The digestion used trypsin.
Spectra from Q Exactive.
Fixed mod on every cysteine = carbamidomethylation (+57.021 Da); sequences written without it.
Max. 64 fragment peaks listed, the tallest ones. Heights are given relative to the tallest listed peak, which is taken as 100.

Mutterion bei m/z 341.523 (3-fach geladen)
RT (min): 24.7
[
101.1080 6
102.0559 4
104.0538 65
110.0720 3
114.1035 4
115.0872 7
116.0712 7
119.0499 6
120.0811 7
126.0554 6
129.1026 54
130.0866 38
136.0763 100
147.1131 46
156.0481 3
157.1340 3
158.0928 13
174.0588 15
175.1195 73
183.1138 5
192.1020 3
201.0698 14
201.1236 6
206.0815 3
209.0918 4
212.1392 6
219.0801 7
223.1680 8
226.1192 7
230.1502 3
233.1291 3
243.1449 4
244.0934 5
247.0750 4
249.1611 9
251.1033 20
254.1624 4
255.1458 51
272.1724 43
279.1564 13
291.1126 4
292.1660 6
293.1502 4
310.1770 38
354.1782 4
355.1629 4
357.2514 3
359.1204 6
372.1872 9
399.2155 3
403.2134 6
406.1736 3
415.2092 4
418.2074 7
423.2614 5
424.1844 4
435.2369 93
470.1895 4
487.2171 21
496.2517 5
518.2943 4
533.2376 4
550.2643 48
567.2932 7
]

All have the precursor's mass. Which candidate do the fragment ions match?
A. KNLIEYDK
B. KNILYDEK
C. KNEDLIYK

Best fit: C
Matched fragment ions of the b and y series: 2 for A, 2 for B and 6 for C.

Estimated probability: 0.99
Ions assigned:
y1: 147.11
y2: 310.18
y3: 423.26
b2: 243.14
b3: 372.19
b4: 487.22
y1-H2O: 129.10
y1-NH3: 130.09
y2-H2O: 292.17
y2-NH3: 293.15
b2-NH3: 226.12
b3-H2O: 354.18
b3-NH3: 355.16
b4-NH3: 470.19
a1: 101.11
int NED: 359.12
immonium E: 102.06
immonium Y: 136.08